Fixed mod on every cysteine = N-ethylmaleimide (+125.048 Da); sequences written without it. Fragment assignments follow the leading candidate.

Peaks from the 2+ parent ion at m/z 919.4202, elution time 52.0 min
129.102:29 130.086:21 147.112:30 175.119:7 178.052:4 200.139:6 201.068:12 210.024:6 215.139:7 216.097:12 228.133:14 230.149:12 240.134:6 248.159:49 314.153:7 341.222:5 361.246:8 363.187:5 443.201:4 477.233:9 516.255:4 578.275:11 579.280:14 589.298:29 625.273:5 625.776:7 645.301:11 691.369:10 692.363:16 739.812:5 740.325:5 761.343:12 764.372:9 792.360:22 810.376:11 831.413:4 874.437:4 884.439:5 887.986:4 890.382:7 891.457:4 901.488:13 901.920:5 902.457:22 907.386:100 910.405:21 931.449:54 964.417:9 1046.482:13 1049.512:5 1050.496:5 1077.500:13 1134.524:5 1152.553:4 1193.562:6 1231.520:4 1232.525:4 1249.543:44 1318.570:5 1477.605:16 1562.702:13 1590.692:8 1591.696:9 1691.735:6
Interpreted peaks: 147.112 y1 +K | 248.159 y2 +T | 361.246 y3 +L | 589.298 y4 +C | 761.343 y6 +GD | 874.437 y7 +L | 931.449 y8 +G | 1046.482 y9 +N(deam) | 1193.562 y10 +F | 516.255 b5 | 645.301 b6 +E | 792.360 b7 +F | 907.386 b8 +N(deam) | 964.417 b9 +G | 1077.500 b10 +L | 1134.524 b11 +G | 1249.543 b12 +D | 625.273 b12^2 | 1477.605 b13 +C | 1590.692 b14 +L | 1691.735 b15 +T | 129.102 y1-H2O | 130.086 y1-NH3 | 230.149 y2-H2O | 1231.520 b12-H2O | 1232.525 b12-NH3 | 764.372 a7 | 1562.702 a14 | 910.405 precursor-H2O^2 | 215.139 int(LT) | 216.097 int(SQ) | 228.133 int(GLG) | 625.776 b12^2 isotope | 1591.696 b14 isotope
Candidate: GSSQREFN(deam)GLGDCLTK
Estimated confidence: 99%
Chemical formula: C76H120N22O29S | Calculated mass: 1836.8312 Da | Precursor mass error: -2.9 ppm | Intensity explained: 73% | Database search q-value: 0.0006 | Source protein: ADP/ATP translocase 1 (Slc25a4, Q05962) | Protein positions: 148-163 | Organism: Rattus norvegicus | Neutral mass: 1836.826 Da | Order taken from the database: G1-R5

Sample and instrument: The biological material was derived from Rattus norvegicus. Sample conditions: material: cardiac mitochondria; treatment: ex vivo ischemia-reperfusion; medium: hyperglycemic Krebs-Henseleit buffer. The proteins had been digested by trypsin. Analysis was carried out on Q Exactive HF.